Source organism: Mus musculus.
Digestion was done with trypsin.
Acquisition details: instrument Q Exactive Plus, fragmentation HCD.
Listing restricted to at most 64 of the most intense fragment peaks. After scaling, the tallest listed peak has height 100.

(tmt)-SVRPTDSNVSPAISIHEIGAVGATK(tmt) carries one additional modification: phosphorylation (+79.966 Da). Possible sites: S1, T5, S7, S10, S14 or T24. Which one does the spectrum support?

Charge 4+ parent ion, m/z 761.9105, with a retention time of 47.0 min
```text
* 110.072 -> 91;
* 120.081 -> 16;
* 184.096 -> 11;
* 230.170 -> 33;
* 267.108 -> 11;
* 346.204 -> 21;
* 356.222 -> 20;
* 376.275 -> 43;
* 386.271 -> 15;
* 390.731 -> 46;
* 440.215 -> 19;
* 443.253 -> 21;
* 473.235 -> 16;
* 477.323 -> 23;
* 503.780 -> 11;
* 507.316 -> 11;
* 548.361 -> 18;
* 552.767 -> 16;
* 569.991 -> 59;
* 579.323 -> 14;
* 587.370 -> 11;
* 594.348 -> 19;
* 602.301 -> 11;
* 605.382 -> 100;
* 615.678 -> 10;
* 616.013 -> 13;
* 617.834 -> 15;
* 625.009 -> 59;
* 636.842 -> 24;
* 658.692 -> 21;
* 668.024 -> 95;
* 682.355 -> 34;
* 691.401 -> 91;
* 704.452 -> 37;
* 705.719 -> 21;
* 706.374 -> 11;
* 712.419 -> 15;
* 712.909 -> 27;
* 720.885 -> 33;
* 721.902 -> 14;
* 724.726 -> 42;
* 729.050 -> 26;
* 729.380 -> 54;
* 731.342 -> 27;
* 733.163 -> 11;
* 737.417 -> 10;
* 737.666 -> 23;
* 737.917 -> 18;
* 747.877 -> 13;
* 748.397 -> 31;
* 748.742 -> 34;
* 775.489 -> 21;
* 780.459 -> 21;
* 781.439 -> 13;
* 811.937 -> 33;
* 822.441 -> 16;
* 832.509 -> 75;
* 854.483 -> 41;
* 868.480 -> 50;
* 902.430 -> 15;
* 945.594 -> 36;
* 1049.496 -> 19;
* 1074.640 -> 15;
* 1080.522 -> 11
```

The location is S14: (tmt)-SVRPTDSNVSPAIS(ph)IHEIGAVGATK(tmt). ion(s): b10 2+ at 636.842 and b12 2+ at 720.885 | fits: S14 | does not fit: S10. The assignment to S14 agrees with b10 2+ at 636.842 and b12 2+ at 720.885, while the assignment to S7 does not. The signal assigned to b6 2+ at 443.253, b10 2+ at 636.842 and b12 2+ at 720.885 is compatible with S14 and not with T5.

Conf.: 95%
Explained peaks:
376.275 → y1 +K(tmt)
477.323 → y2 +T
548.361 → y3 +A
605.382 → y4 +G
704.452 → y5 +V
775.489 → y6 +A
832.509 → y7 +G
945.594 → y8 +I
1074.640 → y9 +E
443.253 → b6 2+
636.842 → b10 2+
720.885 → b12 2+ +PA
587.370 → y4-H2O
868.480 → b6-NH3
811.937 → b14-H3PO4 2+
737.417 → precursor-H3PO4 4+
110.072 → imm H
230.170 → cleaved tag
737.666 → precursor-H3PO4 4+ M+1
737.917 → precursor-H3PO4 4+ M+2